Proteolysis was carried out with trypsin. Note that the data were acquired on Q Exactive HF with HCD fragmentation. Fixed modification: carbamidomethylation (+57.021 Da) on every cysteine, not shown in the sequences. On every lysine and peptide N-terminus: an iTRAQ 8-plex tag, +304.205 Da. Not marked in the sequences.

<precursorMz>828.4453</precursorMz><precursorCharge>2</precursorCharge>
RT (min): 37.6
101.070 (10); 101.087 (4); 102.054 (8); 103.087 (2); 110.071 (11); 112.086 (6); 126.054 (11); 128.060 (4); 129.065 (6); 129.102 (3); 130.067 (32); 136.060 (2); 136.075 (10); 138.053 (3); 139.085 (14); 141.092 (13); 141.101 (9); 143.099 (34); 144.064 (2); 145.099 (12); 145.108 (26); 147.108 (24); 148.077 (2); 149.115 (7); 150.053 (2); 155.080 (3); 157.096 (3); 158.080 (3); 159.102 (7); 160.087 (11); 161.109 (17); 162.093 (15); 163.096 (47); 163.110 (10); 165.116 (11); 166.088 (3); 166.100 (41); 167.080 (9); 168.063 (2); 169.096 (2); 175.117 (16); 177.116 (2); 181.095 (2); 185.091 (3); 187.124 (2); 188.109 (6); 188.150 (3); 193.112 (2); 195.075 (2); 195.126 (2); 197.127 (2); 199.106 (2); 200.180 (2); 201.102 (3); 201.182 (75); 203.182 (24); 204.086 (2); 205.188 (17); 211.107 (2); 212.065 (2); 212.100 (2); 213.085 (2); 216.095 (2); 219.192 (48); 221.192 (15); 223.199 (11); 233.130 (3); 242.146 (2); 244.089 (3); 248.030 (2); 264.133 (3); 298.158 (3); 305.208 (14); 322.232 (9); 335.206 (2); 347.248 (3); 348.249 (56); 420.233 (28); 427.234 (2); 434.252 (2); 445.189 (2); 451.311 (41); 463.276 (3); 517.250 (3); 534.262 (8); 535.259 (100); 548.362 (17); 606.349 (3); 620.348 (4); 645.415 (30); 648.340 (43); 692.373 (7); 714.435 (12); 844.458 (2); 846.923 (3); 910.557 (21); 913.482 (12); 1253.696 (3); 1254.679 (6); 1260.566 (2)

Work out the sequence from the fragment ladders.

Precursor: m/z 828.4453; charge: 2+; neutral mass: 1654.876 Da.

y ions read from the C-terminal end; the starting point is water plus a proton (19.018):
y1 451.311: +432.293 = K(+304.21)
y2 548.362: +97.051 = P
y3 645.415: +97.053 = P
Last y ion to whole peptide (MH+): 1010.47 = an unread stretch

b ladder from the N-terminus, baseline proton = 1.007:
b1 420.233: +419.226 = D with the terminal +304.21
b2 535.259: +115.026 = D
b3 648.340: +113.081 = L/I
b5 844.458: +196.118 = possibly P + V (order not shown)

Between the cleavages of b 844.458 and y 645.415, by the precursor mass: 167.02 = S(+79.97)

Combined: DDL<gap 196.118>S(+79.97)PPK. These steps give only the mass of each gap. Each L may be isoleucine.

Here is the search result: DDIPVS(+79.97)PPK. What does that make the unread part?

The gap of 196.118 is PV, calculated 196.121.
Peptide mass: 1654.879 Da (calculated).

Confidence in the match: 0.99
Labelled peaks:
- cleaved tag, 305.208
- b1, 420.233
- y1, 451.311
- b2-H2O, 517.250
- b2, 535.259
- y2, 548.362
- a3, 620.348
- y3, 645.415
- b3, 648.340
- y4-H3PO4, 714.435
- b5, 844.458
- y6-H3PO4, 910.557
- b6-H3PO4, 913.482